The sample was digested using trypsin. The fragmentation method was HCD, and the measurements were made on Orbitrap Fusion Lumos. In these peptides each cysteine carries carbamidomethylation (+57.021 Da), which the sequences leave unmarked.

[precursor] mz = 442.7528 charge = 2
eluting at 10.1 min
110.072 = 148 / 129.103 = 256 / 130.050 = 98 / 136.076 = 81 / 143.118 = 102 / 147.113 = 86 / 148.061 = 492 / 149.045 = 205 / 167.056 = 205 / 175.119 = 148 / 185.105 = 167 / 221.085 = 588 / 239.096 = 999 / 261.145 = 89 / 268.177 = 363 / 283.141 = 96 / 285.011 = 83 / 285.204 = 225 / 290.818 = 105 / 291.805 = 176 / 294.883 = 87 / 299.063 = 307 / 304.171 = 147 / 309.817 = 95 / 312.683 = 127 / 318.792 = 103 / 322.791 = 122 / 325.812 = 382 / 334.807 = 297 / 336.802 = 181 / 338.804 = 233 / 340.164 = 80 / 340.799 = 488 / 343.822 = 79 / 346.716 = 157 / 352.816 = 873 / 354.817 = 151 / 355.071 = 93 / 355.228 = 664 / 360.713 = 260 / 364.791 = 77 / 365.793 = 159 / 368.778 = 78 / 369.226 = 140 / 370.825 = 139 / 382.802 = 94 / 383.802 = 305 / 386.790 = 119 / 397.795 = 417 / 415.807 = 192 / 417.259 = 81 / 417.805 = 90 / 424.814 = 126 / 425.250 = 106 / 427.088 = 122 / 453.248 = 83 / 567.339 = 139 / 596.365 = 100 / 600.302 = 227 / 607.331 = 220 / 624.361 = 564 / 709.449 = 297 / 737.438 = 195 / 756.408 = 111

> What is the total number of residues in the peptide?
Length: 8 residues.

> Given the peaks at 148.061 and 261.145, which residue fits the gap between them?
A gap of 113.084 fits leucine or isoleucine (L/I), residue mass 113.084.

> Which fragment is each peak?
130.050  y1-H2O
148.061  y1
261.145  y2
268.177  b2-NH3
283.141  int(PGQ)
285.204  b2
304.171  b6-NH3^2+
312.683  b6^2+
340.164  int(PGQG)
360.713  b7-NH3^2+
369.226  b7^2+
453.248  int(PGQGL)
567.339  b5
596.365  a6
600.302  y6
607.331  b6-NH3
624.361  b6
709.449  a7
737.438  b7
756.408  y7

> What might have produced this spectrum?
KRPGQGLE (good)